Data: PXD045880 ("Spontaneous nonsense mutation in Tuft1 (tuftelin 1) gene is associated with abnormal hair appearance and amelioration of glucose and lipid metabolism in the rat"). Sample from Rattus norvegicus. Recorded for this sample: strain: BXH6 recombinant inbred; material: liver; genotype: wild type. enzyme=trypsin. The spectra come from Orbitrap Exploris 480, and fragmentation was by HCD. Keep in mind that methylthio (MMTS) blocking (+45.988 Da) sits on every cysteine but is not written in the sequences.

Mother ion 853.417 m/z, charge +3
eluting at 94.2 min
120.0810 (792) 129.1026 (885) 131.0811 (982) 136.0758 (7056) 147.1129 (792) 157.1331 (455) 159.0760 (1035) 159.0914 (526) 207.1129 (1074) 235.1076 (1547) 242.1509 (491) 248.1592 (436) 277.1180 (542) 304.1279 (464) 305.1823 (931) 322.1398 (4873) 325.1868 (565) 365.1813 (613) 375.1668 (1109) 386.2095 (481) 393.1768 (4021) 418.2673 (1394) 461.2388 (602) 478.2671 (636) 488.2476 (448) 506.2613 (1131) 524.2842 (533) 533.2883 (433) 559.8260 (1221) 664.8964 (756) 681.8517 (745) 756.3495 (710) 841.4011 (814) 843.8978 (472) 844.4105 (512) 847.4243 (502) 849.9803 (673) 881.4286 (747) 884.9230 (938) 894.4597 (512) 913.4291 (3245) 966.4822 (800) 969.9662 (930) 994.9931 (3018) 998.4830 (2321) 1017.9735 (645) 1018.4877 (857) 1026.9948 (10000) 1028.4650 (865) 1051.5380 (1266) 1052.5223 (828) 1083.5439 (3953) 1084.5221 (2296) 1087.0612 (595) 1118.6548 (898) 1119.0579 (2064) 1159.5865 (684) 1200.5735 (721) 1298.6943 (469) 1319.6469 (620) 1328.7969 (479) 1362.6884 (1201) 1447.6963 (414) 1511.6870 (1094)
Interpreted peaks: 1026.9948 y20²⁺ | 136.0758 imm(Y) | 322.1398 b3 | 393.1768 b4 | 1083.5439 y21²⁺ | 913.4291 y17²⁺ | 994.9931 y20-CH4SO²⁺ | 998.4830 y19²⁺ | 1119.0579 y22²⁺ | 235.1076 internal AY | 418.2673 y4 | 1051.5380 y21-CH4SO²⁺ | 1362.6884 y12 | 506.2613 b5 | 375.1668 b4-H2O | 1511.6870 y13 | 207.1129 internal AY-CO | 159.0760 b2 | 131.0811 a2 | 884.9230 y16²⁺ | 305.1823 y3 | 969.9662 y18²⁺ | 129.1026 y1-H2O | 1018.4877 y20-NH3²⁺ | 841.4011 y15²⁺ | 966.4822 y19-CH4SO²⁺ | 147.1129 y1 | 881.4286 y17-CH4SO²⁺ | 681.8517 y12²⁺ | 1200.5735 y23²⁺ | 756.3495 y13²⁺ | 1017.9735 y20-H2O²⁺ | 478.2671 a5 | 365.1813 a4 | 894.4597 y8 | 847.4243 precursor-H2O³⁺ | 242.1509 internal ALG | 1298.6943 y12-CH4SO | 304.1279 b3-H2O | 488.2476 b5-H2O | 248.1592 y2 | 533.2883 y5 | 1447.6963 y13-CH4SO
Interpretation: SAYALGGLGSGICPNKETLM(ox)DLGTK
Conf.: 99%
Runners-up: -
Intensity explained: 82% | Backbone bonds with an ion: 17 of 24 | Protein match: Carbamoyl-phosphate synthase [ammonia], mitochondrial (Cps1, P07756) | Residues: 588-612 | Neutral mass: 2557.229 Da